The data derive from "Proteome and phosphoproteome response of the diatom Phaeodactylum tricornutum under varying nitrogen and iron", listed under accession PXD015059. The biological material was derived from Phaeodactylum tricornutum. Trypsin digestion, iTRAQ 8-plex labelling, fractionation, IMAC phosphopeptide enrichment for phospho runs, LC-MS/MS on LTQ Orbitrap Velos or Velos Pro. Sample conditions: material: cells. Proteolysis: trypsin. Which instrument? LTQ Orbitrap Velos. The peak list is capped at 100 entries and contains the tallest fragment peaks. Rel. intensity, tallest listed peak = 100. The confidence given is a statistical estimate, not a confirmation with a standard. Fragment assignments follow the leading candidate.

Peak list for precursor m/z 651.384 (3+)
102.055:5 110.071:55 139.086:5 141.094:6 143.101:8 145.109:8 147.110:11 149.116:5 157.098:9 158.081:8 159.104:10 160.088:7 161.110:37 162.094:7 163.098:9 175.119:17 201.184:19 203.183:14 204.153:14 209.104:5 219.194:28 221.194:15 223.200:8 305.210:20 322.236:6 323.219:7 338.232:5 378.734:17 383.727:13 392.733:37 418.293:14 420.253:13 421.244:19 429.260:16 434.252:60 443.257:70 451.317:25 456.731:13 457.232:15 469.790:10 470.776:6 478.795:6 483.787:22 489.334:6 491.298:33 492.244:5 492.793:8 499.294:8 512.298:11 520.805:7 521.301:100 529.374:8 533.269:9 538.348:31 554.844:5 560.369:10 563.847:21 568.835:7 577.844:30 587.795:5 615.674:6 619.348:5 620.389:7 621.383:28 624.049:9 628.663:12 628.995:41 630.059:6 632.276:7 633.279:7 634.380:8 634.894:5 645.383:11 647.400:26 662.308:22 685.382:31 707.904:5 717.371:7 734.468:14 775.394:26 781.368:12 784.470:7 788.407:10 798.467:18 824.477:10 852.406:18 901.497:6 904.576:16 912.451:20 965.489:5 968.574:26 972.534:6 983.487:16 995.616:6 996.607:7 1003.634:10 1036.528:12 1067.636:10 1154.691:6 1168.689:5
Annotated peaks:
| m/z | ion |
|---|---|
| 521.301 | b8++ |
| 443.257 | b6++ |
| 434.252 | b6-H2O++ |
| 110.071 | H immonium |
| 392.733 | b5++ |
| 685.382 | y3 |
| 538.348 | y2 |
| 577.844 | b9++ |
| 621.383 | y3-CH4SO |
| 647.400 | b4 |
| 968.574 | y6 |
| 451.317 | y1 |
| 483.787 | b7-H2O++ |
| 305.210 | intact tag |
| 798.467 | y4 |
| 904.576 | y6-CH4SO |
| 418.293 | b1 |
| 734.468 | y4-CH4SO |
| 383.727 | b5-H2O++ |
| 645.383 | parent-H2O+++ |
| 512.298 | b8-H2O++ |
| 560.369 | b3 |
| 1067.636 | y7 |
| 157.098 | int VG |
| 492.793 | b7++ |
| 634.380 | b10++ |
| 568.835 | b9-H2O++ |
| 1154.691 | b9 |
| 489.334 | b2 |
| 707.904 | b11++ |
| 1168.689 | y8 |
Assignment: [+304.2054]-IAASHTVGLIM[+15.9949]SK[+304.2054]
Estimated probability: 99%
Close rivals: none
Mods: an iTRAQ 8-plex tag on the N-terminus, oxidation on M11 and an iTRAQ 8-plex tag on K13 | Molecular formula: C72[13C]14H150N22[15N]2O24S | Calculated monoisotopic mass: 1951.1386 Da | Matched intensity: 48% | Bonds covered: 12 of 12 | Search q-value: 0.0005 | Source protein: TOG domain-containing protein (PHATRDRAFT_49748, B7GBS0) | Neutral mass: 1951.130 Da